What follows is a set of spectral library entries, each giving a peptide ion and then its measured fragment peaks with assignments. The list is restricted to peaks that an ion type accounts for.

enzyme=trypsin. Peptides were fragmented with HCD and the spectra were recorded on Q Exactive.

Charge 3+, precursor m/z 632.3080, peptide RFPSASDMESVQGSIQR
159.113, 12 internal SV-28
175.119, 23 y1
187.108, 9 internal SV
201.123, 10 internal SI
228.134, 8 internal VQ
303.177, 13 y2
335.685, 14 y6-18(2+)
381.182, 7 b7(2+)
416.261, 7 y3
503.295, 16 y4
545.736, 13 b10-18(2+)
559.304, 10 b5
560.315, 98 y5
646.332, 8 b6
671.348, 22 y6-17
688.373, 100 y6
761.357, 79 b7
787.444, 19 y7
874.475, 34 y8
892.397, 29 b8
1003.523, 10 y9
1021.437, 25 b9
1090.460, 40 b10-18
1108.472, 24 b10
1207.540, 13 b11
Confidence in the match: 99%

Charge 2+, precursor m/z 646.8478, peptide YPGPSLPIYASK
129.103, 69 y1-18
136.076, 100 immonium Y
147.113, 38 y1
233.128, 49 a2
261.123, 24 b2
468.246, 22 y4
488.277, 45 y9(2+)
565.316, 95 y11(2+)
678.381, 81 y6
975.540, 29 y9
1032.568, 60 y10
Confidence in the match: 99%